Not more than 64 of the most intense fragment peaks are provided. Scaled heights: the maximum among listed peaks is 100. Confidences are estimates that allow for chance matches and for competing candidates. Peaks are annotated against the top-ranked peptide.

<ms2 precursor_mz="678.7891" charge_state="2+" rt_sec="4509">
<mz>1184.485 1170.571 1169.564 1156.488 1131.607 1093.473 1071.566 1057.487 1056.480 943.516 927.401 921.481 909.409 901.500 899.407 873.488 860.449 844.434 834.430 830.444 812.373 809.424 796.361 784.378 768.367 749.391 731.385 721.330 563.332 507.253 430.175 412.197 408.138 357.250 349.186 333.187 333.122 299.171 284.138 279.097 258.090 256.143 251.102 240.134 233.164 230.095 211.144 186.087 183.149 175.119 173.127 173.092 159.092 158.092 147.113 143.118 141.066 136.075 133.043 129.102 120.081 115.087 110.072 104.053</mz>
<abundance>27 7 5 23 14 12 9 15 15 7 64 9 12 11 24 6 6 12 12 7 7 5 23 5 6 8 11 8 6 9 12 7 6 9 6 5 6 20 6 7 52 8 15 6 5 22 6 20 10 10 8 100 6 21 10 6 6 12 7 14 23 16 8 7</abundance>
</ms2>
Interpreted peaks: 173.092 is y2 +PG | 333.122 is y3 +C[Carbamidomethyl] | 430.175 is y4 +P | 796.361 is b6 | 927.401 is b7 +M | 1184.485 is b9 +PC[Carbamidomethyl] | 768.367 is a6 | 899.407 is a7 | 1156.488 is a9 | 104.053 is imm(M) | 120.081 is imm(F) | 133.043 is imm(C(cam)) | 136.075 is imm(Y)
Sequences that fit:
1. DVRDYFMPC[Carbamidomethyl]PG [moderate, 70%]
Precursor neutral mass: 1355.564 Da

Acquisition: The sample material stems from Homo sapiens. Sample conditions: material: depleted plasma; treatment: adalimumab; clinical group: axial spondyloarthritis, non-responder. Protease used: trypsin. Mass spectrometer: Q Exactive HF.